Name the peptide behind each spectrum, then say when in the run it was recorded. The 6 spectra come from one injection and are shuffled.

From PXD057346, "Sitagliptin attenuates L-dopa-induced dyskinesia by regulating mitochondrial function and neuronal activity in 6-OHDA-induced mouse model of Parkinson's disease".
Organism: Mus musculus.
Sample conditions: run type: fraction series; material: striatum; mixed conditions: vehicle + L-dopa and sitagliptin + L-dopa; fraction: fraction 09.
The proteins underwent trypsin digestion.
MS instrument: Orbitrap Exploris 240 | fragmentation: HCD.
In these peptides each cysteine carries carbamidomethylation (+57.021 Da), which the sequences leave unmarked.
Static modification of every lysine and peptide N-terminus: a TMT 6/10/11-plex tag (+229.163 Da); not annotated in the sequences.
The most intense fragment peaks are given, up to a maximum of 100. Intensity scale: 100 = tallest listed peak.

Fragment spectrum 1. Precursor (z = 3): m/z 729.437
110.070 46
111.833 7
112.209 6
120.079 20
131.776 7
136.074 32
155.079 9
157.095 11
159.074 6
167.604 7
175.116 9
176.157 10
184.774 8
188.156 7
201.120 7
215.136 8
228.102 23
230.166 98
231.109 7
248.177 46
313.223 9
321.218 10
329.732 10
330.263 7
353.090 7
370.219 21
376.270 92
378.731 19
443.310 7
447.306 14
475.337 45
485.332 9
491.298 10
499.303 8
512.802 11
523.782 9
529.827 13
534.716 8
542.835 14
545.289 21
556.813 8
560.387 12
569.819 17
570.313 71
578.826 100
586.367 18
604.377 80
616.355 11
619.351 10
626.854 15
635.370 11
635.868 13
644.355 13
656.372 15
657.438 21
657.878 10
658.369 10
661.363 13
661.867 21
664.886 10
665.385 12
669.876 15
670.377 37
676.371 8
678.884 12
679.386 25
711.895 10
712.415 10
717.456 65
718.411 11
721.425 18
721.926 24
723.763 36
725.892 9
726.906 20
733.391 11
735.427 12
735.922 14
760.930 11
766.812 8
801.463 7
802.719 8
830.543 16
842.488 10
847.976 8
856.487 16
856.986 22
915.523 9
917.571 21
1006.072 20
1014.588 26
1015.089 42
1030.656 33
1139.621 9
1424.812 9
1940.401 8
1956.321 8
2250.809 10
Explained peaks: {"y(1)+ +K": 376.270, "y(2)+ +V": 475.337, "y(3)+ +E": 604.377, "y(4)+ +I": 717.456, "y(5)+ +L": 830.543, "y(6)+ +S": 917.571, "y(7)+ +L": 1030.656, "b(2)+ +VR": 485.332, "b(3)++ +R": 321.218, "b(4)++ +D": 378.731, "b(8)++": 578.826, "b(9)++ +L": 635.370, "b(10)++ +S": 678.884, "b(11)++ +L": 735.427, "b(13)++ +IE": 856.487, "y(3)-H2O+": 586.367, "y(13)-H2O++": 842.488, "b(4)-NH3++": 370.219, "b(7)-NH3++": 512.802, "b(8)-NH3+": 1139.621, "b(8)-H2O++": 569.819, "b(8)-NH3++": 570.313, "b(9)-NH3++": 626.854, "b(10)-H2O++": 669.876, "b(11)-NH3++": 726.906, "b(13)-NH3++": 847.976, "p-NH3+++": 723.763, "int(LS)": 201.120, "tag ion": 230.166, "b(9)++ M+1": 635.868, "b(11)++ M+1": 735.922, "b(13)++ M+1": 856.986}
Best match: VRRDLATDLSLIEVK (confidence 99%)
Recorded at 77.2 min

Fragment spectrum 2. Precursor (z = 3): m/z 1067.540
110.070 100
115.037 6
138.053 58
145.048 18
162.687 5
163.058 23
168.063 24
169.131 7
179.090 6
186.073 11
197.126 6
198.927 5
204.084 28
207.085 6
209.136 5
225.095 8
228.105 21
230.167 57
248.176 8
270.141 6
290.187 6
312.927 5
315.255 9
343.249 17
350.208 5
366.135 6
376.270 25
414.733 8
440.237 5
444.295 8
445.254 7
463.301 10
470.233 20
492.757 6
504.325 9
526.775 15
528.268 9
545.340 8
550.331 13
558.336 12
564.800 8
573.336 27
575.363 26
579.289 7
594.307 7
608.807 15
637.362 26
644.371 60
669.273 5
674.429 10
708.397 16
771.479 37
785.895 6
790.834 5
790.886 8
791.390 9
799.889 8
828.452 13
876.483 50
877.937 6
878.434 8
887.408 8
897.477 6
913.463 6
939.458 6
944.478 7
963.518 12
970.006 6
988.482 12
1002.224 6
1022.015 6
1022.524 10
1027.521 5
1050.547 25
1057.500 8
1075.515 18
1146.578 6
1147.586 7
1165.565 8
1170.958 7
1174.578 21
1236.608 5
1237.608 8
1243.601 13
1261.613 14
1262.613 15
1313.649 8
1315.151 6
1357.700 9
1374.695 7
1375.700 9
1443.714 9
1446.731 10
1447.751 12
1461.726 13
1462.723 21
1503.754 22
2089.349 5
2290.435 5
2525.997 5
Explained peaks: {"y(1)+ +K": 376.270, "y(2)+ +S": 463.301, "y(3)+ +S": 550.331, "y(4)+ +S": 637.362, "y(5)+ +A": 708.397, "y(7)+ +PA": 876.483, "y(8)+ +S": 963.518, "y(9)+ +S": 1050.547, "y(10)+ +D": 1165.565, "y(11)+ +A": 1236.608, "y(13)+ +PI": 1446.731, "y(14)+ +G": 1503.754, "b(1)+ +L": 343.249, "b(2)+ +T": 444.295, "b(3)+ +E": 573.336, "b(4)+ +A": 644.371, "b(6)+ +PS": 828.452, "b(7)+ +C": 988.482, "b(8)+ +S": 1075.515, "b(9)+ +V": 1174.578, "b(10)+ +S": 1261.613, "b(11)+ +I": 1374.695, "b(12)+ +S": 1461.726, "b(13)++ +H": 799.889, "b(15)++ +VG": 877.937, "b(8)-H2O+": 1057.500, "b(10)-H2O+": 1243.601, "b(12)-H2O+": 1443.714, "b(13)-H2O++": 790.886, "a(1)+": 315.255, "a(3)+": 545.340, "a(9)+": 1146.578, "int(SH-H2O)": 207.085, "int(SH)": 225.095, "imm H": 110.070, "tag ion": 230.167, "b(13)-H2O++ M+1": 791.390, "b(15)++ M+1": 878.434, "a(9)+ M+1": 1147.586, "b(10)+ M+1": 1262.613, "b(11)+ M+1": 1375.700, "b(12)+ M+1": 1462.723}
Best match: LTEAPSCSVSISHVGPIADSSPAASSSK (confidence 99%)
Recorded at 64.4 min

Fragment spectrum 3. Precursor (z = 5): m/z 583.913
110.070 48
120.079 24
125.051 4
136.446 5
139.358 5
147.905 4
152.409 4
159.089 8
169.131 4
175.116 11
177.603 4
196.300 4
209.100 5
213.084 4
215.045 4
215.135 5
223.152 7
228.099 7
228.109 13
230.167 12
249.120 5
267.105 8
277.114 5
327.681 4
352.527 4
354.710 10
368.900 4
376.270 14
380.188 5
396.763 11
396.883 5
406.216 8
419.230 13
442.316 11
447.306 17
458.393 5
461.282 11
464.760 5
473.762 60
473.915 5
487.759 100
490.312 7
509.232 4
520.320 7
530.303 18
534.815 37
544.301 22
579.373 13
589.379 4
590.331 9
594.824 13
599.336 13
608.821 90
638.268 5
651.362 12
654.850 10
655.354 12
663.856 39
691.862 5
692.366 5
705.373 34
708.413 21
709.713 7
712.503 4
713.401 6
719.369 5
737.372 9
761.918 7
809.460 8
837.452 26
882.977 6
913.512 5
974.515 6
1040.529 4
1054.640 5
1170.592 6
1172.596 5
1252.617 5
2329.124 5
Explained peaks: {"y(1)+ +R": 175.116, "y(4)++ +FLK": 396.763, "y(5)++ +E": 461.282, "y(6)++ +F": 534.815, "y(7)++ +E": 599.336, "y(8)++ +E": 663.856, "y(9)++ +M(ox)": 737.372, "b(2)+ +VL": 442.316, "b(3)+ +H": 579.373, "b(4)+ +E": 708.413, "b(4)++": 354.710, "b(5)+ +E": 837.452, "b(5)++": 419.230, "b(6)+ +H": 974.515, "b(6)++": 487.759, "b(7)++ +I": 544.301, "b(8)++ +E": 608.821, "b(8)+++": 406.216, "y(7)-H2O++": 590.331, "y(8)-H2O++": 654.850, "y(9)-CH4SO++": 705.373, "a(5)+": 809.460, "int(EF-CO)": 249.120, "int(HE)": 267.105, "int(EF)": 277.114, "int(LHE)": 380.188, "imm H": 110.070, "imm F": 120.079, "tag ion": 230.167, "y(8)-H2O++ M+1": 655.354}
Best match: VLHEEHIELLM(ox)EEFEFLKR (confidence 99%)
Recorded at 93.9 min

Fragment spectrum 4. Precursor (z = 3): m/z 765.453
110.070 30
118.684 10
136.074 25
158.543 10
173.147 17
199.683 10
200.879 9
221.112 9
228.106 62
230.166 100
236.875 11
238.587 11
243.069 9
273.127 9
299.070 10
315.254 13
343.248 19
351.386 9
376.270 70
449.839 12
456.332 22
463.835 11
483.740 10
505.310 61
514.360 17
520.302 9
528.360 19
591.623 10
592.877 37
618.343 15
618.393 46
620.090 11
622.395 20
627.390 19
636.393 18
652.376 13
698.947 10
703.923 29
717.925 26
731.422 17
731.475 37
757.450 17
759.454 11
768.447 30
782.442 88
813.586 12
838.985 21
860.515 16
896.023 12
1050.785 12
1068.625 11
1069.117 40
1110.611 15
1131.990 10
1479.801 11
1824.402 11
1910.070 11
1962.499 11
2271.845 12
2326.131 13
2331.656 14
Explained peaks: {"y(1)+ +K": 376.270, "y(2)+ +E": 505.310, "y(3)+ +I": 618.393, "y(4)+ +L": 731.475, "y(5)+ +E": 860.515, "y(7)+ +SY": 1110.611, "b(1)+ +L": 343.248, "b(2)+ +L": 456.332, "b(3)+ +K": 813.586, "b(4)++ +L": 463.835, "b(5)++ +E": 528.360, "b(6)++ +E": 592.877, "b(7)++ +S": 636.393, "b(8)++ +Y": 717.925, "b(9)++ +E": 782.442, "b(10)++ +L": 838.985, "b(7)-H2O++": 627.390, "a(1)+": 315.254, "p-H2O+++": 759.454, "imm Y": 136.074, "tag ion": 230.166}
Best match: LLKLEESYELIEK (confidence 99%)
Recorded at 91.1 min

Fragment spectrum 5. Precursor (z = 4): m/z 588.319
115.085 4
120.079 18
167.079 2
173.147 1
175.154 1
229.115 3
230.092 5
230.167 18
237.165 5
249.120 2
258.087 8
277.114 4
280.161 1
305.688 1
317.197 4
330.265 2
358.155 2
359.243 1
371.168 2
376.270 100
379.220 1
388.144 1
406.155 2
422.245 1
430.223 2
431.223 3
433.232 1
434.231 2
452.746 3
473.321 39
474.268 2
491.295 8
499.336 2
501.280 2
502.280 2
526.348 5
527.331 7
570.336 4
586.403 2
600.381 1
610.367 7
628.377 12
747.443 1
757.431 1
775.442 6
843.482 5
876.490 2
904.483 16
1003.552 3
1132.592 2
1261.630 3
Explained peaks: {"y(1)+ +K": 376.270, "y(2)+ +P": 473.321, "y(2)++": 237.165, "y(3)+ +I": 586.403, "y(5)+ +PC": 843.482, "y(5)++": 422.245, "b(1)+ +S": 317.197, "b(3)+ +PI": 527.331, "b(4)+ +T": 628.377, "b(5)+ +F": 775.442, "b(6)+ +E": 904.483, "b(7)+ +V": 1003.552, "b(8)+ +E": 1132.592, "b(9)+ +E": 1261.630, "y(1)-NH3+": 359.243, "b(4)-H2O+": 610.367, "b(5)-H2O+": 757.431, "a(3)+": 499.336, "a(4)+": 600.381, "a(5)+": 747.443, "a(6)+": 876.490, "int(EV)": 229.115, "int(PC-CO)": 230.092, "int(TF)": 249.120, "int(PC)": 258.087, "int(FE)": 277.114, "int(EVE)": 358.155, "int(PCI)": 371.168, "int(EEF-H2O)": 388.144, "int(EEF)": 406.155, "imm F": 120.079, "tag ion": 230.167}
Best match: SPITFEVEEFVPCIPK (confidence 99%)
Recorded at 112.3 min

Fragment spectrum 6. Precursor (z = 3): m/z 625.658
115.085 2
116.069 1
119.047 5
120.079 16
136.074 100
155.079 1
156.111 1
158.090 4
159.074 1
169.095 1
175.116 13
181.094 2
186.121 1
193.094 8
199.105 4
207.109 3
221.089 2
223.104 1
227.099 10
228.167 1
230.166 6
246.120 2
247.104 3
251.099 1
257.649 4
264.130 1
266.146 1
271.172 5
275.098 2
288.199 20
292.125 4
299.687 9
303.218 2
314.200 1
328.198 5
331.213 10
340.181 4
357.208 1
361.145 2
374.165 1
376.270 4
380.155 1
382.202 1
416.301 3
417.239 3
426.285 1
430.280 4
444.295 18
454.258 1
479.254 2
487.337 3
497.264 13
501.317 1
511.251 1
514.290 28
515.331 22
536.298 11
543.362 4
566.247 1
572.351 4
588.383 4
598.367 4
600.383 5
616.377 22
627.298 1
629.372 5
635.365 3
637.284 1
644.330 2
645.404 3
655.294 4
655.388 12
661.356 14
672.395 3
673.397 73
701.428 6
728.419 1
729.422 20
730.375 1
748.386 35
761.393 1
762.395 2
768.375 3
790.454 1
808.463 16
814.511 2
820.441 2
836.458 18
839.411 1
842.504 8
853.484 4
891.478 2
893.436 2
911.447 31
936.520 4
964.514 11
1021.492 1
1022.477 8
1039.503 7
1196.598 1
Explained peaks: {"y(1)+ +R": 175.116, "y(2)+ +L": 288.199, "y(3)+ +E": 417.239, "y(4)+ +P": 514.290, "y(4)++": 257.649, "y(5)+ +F": 661.356, "y(6)+ +S": 748.386, "y(7)+ +Y": 911.447, "y(8)+ +Q": 1039.503, "b(1)+ +T": 331.213, "b(2)+ +L": 444.295, "b(3)+ +A": 515.331, "b(4)+ +T": 616.377, "b(5)+ +G": 673.397, "b(6)+ +Y": 836.458, "b(7)+ +Q": 964.514, "y(1)-NH3+": 158.090, "y(2)-NH3+": 271.172, "y(4)-NH3+": 497.264, "y(5)-NH3+": 644.330, "y(6)-H2O+": 730.375, "y(7)-H2O+": 893.436, "y(8)-H2O+": 1021.492, "y(8)-NH3+": 1022.477, "y(8)-H2O++": 511.251, "b(2)-H2O+": 426.285, "b(4)-H2O+": 598.367, "b(5)-H2O+": 655.388, "b(9)-H2O+": 1196.598, "a(1)+": 303.218, "a(2)+": 416.301, "a(3)+": 487.337, "a(4)+": 588.383, "a(5)+": 645.404, "a(6)+": 808.463, "a(7)+": 936.520, "int(TG)": 159.074, "int(GY-CO)": 193.094, "int(PE-CO)": 199.105, "int(GY)": 221.089, "int(YS-CO)": 223.104, "int(PE)": 227.099, "int(YS)": 251.099, "int(YQ-CO)": 264.130, "int(YQ)": 292.125, "int(PEL)": 340.181, "int(FPE)": 374.165, "imm F": 120.079, "imm Y": 136.074, "tag ion": 230.166}
Best match: TLATGYQYSFPELR (confidence 99%)
Recorded at 81.0 min